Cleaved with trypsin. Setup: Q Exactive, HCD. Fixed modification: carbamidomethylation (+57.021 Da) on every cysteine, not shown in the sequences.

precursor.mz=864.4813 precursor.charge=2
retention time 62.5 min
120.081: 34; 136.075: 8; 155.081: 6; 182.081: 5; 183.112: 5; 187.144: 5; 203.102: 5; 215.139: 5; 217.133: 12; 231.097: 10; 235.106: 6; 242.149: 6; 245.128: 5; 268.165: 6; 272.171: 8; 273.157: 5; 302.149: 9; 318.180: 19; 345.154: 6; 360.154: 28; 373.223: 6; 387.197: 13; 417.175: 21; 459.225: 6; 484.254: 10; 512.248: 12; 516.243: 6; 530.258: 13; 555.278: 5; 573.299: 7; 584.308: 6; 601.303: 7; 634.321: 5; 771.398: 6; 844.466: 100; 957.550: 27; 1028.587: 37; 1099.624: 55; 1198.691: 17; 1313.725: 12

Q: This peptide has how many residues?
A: It has 17 residues.

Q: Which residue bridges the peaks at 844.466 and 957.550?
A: gap=113.084; residue=leucine or isoleucine (L/I); residue mass=113.084

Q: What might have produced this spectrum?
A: LGPFDVAALPIGAYAPR (very high)

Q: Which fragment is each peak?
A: 844.47 (y8), 1099.62 (y11), 1028.59 (y10), 120.08 (imm F), 360.15 (internal PFD), 957.55 (y9), 417.18 (internal GPFD), 1198.69 (y12), 530.26 (b5), 217.13 (internal PF-CO), 512.25 (b5-H2O), 1313.73 (y13), 302.15 (internal GPF), 136.08 (imm Y), 272.17 (y2), 573.30 (internal PIGAYA), 771.40 (b8), 459.23 (internal PFDV), 268.17 (b3), 242.15 (internal VAA), 235.11 (internal AY), 155.08 (internal GP), 245.13 (internal PF)

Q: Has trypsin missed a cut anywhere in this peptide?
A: There are none.